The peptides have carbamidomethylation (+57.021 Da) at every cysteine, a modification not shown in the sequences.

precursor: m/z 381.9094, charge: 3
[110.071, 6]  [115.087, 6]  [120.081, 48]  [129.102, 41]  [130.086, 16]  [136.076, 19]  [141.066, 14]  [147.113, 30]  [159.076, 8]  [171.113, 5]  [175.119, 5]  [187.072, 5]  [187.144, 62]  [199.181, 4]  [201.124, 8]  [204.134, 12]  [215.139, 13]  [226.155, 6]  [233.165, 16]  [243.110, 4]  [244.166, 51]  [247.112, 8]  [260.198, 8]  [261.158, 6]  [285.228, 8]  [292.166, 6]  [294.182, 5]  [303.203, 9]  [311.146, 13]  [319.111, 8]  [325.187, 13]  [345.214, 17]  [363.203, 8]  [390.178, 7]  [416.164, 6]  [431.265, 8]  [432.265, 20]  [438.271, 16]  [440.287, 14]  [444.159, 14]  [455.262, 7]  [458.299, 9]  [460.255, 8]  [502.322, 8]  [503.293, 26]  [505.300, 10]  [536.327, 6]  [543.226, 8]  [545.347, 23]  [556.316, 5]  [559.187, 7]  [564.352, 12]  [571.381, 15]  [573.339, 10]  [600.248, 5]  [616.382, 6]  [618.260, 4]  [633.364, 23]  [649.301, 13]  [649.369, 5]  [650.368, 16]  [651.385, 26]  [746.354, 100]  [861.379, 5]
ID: YKAPILLTPK
P(correct): 0.99
Alternatives: none found
Mods: none
Precursor mass error: +0.0 ppm
Matched intensity: 30%
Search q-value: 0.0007
Precursor neutral mass: 1142.706 Da
Stretches of unproven order: Y1-K2
Explained peaks:
- 129.102: y1-H2O+
- 130.086: y1-NH3+
- 136.076: immonium Y
- 147.113: y1+
- 226.155: y2-H2O+
- 244.166: y2+
- 292.166: b2+
- 345.214: y3+
- 363.203: b3+
- 440.287: y4-H2O+
- 458.299: y4+
- 460.255: b4+
- 545.347: a5+
- 556.316: b5-NH3+
- 571.381: y5+
- 573.339: b5+

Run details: Digestion of the proteins employed trypsin. Mass spectrometer: Orbitrap Exploris 480.